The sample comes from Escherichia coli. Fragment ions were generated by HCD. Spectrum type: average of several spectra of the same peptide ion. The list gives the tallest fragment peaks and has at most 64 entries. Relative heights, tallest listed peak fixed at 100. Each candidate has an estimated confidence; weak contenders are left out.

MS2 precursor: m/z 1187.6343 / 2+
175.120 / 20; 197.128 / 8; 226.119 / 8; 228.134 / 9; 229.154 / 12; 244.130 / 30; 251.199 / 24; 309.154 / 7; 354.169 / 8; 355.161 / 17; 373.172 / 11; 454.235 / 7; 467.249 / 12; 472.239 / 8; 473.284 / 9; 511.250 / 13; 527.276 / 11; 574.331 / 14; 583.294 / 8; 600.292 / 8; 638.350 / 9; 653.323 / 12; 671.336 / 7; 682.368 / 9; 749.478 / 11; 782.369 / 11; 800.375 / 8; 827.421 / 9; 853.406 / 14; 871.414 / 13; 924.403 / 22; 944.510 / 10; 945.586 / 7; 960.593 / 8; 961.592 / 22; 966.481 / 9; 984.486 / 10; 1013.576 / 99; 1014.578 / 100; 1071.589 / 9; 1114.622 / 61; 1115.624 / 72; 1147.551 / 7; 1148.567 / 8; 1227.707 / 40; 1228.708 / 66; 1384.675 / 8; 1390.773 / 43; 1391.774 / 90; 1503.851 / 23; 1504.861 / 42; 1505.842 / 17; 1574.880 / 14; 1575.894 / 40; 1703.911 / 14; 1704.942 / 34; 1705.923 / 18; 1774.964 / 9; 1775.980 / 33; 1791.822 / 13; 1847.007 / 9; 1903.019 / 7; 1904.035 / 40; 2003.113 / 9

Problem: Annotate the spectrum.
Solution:
| m/z | ion |
|---|---|
| 175.120 | y1 +R |
| 473.284 | y4 +GQI |
| 574.331 | y5 +T |
| 1013.576 | y9 |
| 1114.622 | y10 +T |
| 1227.707 | y11 +L |
| 1390.773 | y12 +Y |
| 1503.851 | y13 +L |
| 1574.880 | y14 +A |
| 1703.911 | y15 +E |
| 1774.964 | y16 +A |
| 1903.019 | y18 +GA |
| 373.172 | b4 |
| 472.239 | b5 +V |
| 600.292 | b7 +GA |
| 671.336 | b8 +A |
| 800.375 | b9 +E |
| 871.414 | b10 +A |
| 984.486 | b11 +L |
| 1147.551 | b12 +Y |
| 355.161 | b4-H2O |
| 454.235 | b5-H2O |
| 511.250 | b6-H2O |
| 653.323 | b8-H2O |
| 782.369 | b9-H2O |
| 853.406 | b10-H2O |
| 966.481 | b11-H2O |
| 226.119 | internal GSV-H2O |
| 228.134 | internal VGA |
| 244.130 | internal GSV |
| 1014.578 | y9 isotope |
| 1115.624 | y10 isotope |
| 1148.567 | b12 isotope |

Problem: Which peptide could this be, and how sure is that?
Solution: EGSVVGAAEALYLTPQTITGQIR
Probability correct: 0.99

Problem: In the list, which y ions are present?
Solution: y1, y4, y5, y9, y10, y11, y12, y13, y14, y15, y16 and y18.

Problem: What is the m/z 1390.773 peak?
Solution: m/z 1390.773 is assigned as y12, that is, the last 12 residues (YLTPQTITGQIR), charge 1+.